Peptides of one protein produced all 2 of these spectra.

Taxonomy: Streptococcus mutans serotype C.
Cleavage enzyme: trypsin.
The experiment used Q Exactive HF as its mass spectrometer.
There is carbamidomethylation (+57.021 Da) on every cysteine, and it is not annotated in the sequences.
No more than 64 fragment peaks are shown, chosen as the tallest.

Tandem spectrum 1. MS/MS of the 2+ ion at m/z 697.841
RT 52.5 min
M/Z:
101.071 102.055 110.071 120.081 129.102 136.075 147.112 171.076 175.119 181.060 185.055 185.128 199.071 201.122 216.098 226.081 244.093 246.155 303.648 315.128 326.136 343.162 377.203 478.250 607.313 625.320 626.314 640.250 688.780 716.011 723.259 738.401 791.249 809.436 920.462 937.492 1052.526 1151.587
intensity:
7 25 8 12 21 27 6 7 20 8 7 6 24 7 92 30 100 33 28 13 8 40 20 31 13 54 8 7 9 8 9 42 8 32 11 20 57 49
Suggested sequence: NEVDQAIFTTEK, 0.99
Labelled peaks: 101.071: imm(Q); 102.055: imm(E); 120.081: imm(F); 129.102: y1-H2O; 147.112: y1; 185.128: int. AI; 216.098: a2; 226.081: b2-H2O; 244.093: b2; 315.128: int. DQA; 326.136: b3-NH3; 343.162: b3; 377.203: y3; 478.250: y4; 607.313: y5-H2O; 625.320: y5; 640.250: b6-NH3; 738.401: y6; 809.436: y7; 920.462: y8-NH3; 937.492: y8; 1052.526: y9; 1151.587: y10

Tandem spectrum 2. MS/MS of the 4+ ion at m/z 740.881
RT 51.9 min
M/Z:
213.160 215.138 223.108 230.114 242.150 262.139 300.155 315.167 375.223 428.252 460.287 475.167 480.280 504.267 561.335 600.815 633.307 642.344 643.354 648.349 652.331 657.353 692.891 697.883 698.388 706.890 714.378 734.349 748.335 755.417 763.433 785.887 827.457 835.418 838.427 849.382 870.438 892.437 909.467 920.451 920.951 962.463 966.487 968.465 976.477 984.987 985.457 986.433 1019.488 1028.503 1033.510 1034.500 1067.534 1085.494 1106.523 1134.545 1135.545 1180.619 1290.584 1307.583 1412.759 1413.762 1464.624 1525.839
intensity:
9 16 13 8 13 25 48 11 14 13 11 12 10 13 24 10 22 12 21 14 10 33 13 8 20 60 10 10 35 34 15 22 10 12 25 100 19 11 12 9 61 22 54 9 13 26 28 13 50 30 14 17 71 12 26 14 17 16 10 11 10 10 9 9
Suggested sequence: AKDLGTQKEQTIVIQSNSGLTDEEIDK, 0.99
Labelled peaks: 213.160: int. IV; 215.138: int. TI; 230.114: int. TQ; 242.150: int. IQ; 262.139: y2; 315.167: b3; 375.223: y3; 428.252: b4; 475.167: int. TDEE; 504.267: y4; 600.815: b11 2+; 633.307: y5; 648.349: b12-H2O 2+; 657.353: b12 2+; 697.883: b13-H2O 2+; 698.388: b13-NH3 2+; 706.890: b13 2+; 714.378: b7; 748.335: y6; 763.433: b14 2+; 827.457: b15 2+; 849.382: y7; 962.463: y8; 1019.488: y9; 1106.523: y10; 1290.584: y12-NH3; 1307.583: y12; 1412.759: b13; 1413.762: b13 iso1; 1525.839: b14

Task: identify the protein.
Chaperone protein DnaK (dnaK, O06942).

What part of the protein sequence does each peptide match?
AKDLGTQKEQTIVIQSNSGLTDEEIDK (458-484), NEVDQAIFTTEK (507-518).

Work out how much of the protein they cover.
39 of 612 residues; coverage 6%.